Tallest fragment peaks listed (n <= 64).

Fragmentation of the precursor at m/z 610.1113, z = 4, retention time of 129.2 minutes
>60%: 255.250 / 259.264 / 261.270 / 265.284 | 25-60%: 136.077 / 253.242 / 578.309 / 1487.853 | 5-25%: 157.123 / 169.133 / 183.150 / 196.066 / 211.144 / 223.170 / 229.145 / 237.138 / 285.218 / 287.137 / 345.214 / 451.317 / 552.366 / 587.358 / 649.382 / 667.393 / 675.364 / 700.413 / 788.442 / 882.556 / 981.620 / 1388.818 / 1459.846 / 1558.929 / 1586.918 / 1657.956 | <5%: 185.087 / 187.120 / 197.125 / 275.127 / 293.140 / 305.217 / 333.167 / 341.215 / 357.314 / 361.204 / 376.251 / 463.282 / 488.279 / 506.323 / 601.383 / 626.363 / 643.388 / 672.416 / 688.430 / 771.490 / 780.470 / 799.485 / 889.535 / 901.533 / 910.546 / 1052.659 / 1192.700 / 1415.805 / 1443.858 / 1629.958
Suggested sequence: [TMTpro]-ASDPILYRPVAVALDTK[TMTpro] - 99%
Monoisotopic mass: 2436.4237 Da
Cleavages seen: 12 of 16
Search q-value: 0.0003
Observed mass: 2436.416 Da
Cleavage: one end was not made by the enzyme
Residues whose order the peaks leave open: Y7-A11
Peaks accounted for: 136.077 -> imm Y | 341.215 -> int(VAVA) | 376.251 -> b(1) | 451.317 -> y(1) | 463.282 -> b(2) | 552.366 -> y(2) | 578.309 -> b(3) | 643.388 -> int(PILYR) | 649.382 -> y(3)-H2O | 667.393 -> y(3) | 675.364 -> b(4) | 780.470 -> y(4) | 788.442 -> b(5) | 901.533 -> b(6) | 1459.846 -> a(11) | 1487.853 -> b(11) | 1558.929 -> a(12) | 1586.918 -> b(12) | 1629.958 -> a(13) | 1657.956 -> b(13)

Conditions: The sample analysed here came from Cricetulus griseus. Recorded for this sample: run type: fraction series; strain: CHO-K1 GS; material: cells; extract: tryptic peptides, high pH reversed-phase fraction; fraction: fraction 3. The digest was prepared with trypsin. Spectrometer: timsTOF Pro.